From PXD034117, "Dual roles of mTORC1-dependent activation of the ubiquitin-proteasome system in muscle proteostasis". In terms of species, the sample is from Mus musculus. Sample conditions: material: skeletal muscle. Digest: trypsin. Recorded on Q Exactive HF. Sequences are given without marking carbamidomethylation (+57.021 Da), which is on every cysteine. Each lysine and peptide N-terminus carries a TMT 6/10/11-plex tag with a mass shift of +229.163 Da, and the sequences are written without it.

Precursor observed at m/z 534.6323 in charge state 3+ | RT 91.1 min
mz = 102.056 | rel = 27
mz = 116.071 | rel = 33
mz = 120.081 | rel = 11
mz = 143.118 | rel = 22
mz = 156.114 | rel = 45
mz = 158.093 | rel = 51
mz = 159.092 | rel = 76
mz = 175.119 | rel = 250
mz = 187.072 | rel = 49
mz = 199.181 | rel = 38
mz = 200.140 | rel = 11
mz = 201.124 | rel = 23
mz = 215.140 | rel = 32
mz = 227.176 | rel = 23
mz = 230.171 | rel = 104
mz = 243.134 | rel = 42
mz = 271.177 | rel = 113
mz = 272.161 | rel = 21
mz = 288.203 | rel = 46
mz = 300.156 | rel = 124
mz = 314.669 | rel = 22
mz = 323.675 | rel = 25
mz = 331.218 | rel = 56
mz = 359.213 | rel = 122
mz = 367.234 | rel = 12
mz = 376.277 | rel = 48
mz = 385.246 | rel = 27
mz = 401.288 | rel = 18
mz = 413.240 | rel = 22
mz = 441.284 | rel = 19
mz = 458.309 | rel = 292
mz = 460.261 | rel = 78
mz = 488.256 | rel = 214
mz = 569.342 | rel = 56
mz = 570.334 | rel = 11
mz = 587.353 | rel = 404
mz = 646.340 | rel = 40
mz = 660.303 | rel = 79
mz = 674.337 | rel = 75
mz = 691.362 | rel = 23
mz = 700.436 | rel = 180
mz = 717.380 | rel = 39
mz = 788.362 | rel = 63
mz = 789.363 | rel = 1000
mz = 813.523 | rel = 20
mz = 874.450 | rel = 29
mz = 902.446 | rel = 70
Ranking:
* EEWDIIEGLIR 99%
Modifications: only the fixed ones; Chemical formula: C70[13C]4H117N16[15N]O22; Calculated monoisotopic mass: 1600.8664 Da; Bond coverage: 10 of 10; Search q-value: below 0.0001; Source protein: 2,4-dienoyl-CoA reductase [(3E)-enoyl-CoA-producing], mitochondrial (Decr1, Q9CQ62); Species: Mus musculus; Neutral mass: 1600.875 Da
Fragment annotation: Imm-E (102.056) | y1-NH3 (158.093) | Imm-W (159.092) | y1 (175.119) | internal EG (187.072) | internal II-CO (199.181) | internal IE-CO (215.140) | internal II (227.176) | whole tag (230.171) | internal IE (243.134) | y2-NH3 (271.177) | y2 (288.203) | internal IEG (300.156) | a1 (331.218) | b1 (359.213) | y3 (401.288) | internal IIEG (413.240) | y4-NH3 (441.284) | y4 (458.309) | a2 (460.261) | b2 (488.256) | y5-H2O (569.342) | y5 (587.353) | a3 (646.340) | b3 (674.337) | y6 (700.436) | b4 (789.363) | y7 (813.523) | a5 (874.450) | b5 (902.446)